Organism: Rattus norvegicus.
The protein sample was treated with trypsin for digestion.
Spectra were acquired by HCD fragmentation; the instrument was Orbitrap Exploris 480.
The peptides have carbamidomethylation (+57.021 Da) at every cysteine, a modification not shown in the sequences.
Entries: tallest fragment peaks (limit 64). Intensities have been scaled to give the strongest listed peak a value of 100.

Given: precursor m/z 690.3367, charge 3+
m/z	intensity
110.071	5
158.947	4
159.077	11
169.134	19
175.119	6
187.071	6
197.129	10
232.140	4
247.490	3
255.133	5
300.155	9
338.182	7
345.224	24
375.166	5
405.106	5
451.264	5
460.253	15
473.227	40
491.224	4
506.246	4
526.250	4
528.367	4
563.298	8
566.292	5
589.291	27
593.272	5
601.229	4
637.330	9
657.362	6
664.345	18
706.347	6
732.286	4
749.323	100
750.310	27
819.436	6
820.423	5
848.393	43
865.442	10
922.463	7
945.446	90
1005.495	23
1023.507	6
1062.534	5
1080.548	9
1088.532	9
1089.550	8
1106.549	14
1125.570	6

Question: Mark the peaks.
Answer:
mz,ion
175.119,y1 +R
232.140,y2 +G
345.224,y3 +I
460.253,y4 +D
589.291,y5 +E
749.323,y6 +C
375.166,y6(2+)
848.393,y7 +V
945.446,y8 +P
473.227,y8(2+)
187.071,b2 +N(deam)A
300.155,b3 +L
637.330,b6 +ISH
865.442,b8 +LD
922.463,b9 +G
1023.507,b10 +T
1005.495,b10-H2O
1106.549,b11-H2O
159.077,a2
169.134,internal-PV-CO
197.129,internal-PV
338.182,internal-ISH
405.106,internal-CED
451.264,internal-LISH
601.229,internal-PVCED
110.071,immonium H

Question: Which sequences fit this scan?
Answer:
#1 N(deam)ALISHLDGTTPVCEDIGR, 0.99

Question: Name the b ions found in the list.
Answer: b2, b3, b6, b8, b9 and b10.